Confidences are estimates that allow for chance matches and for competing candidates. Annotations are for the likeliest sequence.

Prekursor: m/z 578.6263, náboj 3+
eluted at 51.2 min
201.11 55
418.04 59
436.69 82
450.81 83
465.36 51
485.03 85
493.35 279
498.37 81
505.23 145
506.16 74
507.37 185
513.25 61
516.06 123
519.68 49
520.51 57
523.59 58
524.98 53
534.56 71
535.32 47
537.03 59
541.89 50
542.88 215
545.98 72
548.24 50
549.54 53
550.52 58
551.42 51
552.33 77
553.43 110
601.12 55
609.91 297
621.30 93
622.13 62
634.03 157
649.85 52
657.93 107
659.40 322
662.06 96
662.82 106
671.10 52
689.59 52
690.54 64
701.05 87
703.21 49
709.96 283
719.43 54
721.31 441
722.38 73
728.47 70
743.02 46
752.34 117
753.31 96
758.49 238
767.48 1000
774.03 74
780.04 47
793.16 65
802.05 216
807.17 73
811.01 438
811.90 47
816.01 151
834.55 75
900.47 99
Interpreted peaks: {"b2": 201.11, "b8^2+": 450.81, "b9-18^2+ or b5-18": 498.37, "y4": 505.23, "b9^2+": 507.37, "y9^2+": 552.33, "y10^2+": 609.91, "y11^2+": 659.40, "y12-18^2+": 701.05, "y12^2+": 709.96, "y6": 721.31, "y6 13C": 722.38, "y13-18^2+": 758.49, "y13^2+": 767.48, "y14-18^2+": 802.05, "y14^2+": 811.01, "b8": 900.47}
Proposed sequence: LSDTVDRLLSESNER
Assignment confidence: 0.99
Close rivals: none found
Molecular formula: C70H120N22O29; Intensity explained: 53%; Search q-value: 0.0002

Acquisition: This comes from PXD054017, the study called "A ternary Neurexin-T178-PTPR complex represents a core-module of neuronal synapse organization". Species listed for the study: Mus musculus and Rattus norvegicus. Digestion: trypsin. The method of fragmentation was CID. Fragment masses are of low resolution, good to about 0.5 m/z.